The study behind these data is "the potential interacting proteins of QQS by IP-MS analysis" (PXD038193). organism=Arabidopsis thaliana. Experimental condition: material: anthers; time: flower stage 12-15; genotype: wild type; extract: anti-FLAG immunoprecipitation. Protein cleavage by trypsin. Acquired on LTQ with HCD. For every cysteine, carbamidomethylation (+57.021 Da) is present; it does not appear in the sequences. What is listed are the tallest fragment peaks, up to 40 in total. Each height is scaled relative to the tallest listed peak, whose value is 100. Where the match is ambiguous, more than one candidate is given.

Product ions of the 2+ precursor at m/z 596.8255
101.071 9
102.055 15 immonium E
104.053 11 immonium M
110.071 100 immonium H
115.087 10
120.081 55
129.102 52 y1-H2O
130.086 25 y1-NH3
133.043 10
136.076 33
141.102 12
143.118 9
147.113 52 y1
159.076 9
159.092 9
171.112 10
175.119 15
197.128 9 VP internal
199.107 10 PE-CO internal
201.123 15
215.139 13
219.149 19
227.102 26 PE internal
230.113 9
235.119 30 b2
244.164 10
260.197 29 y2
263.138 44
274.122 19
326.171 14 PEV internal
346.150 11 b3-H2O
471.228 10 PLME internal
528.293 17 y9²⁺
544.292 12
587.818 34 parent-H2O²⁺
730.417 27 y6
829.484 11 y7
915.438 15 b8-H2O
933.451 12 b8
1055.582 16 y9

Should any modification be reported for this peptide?
Negative.

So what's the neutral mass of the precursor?
1191.636 Da [(m/z − 1.00728) × 2].

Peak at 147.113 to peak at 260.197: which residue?
A residue mass of 113.084, that of leucine or isoleucine (L/I), matches the observed gap of 113.084.

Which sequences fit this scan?
HPEVPLMEIK
Certainty: 0.99
Alternative assignments: none close

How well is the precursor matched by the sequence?
Referenced to the computed m/z of 596.8234, the error is +3.6 ppm.

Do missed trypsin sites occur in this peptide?
No missed cleavages.

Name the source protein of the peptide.
Protein HIGH CHLOROPHYLL FLUORESCENCE PHENOTYPE 244, chloroplastic (HCF244, O65502), residues 194 to 203 (other genes whose proteins hold it: 1).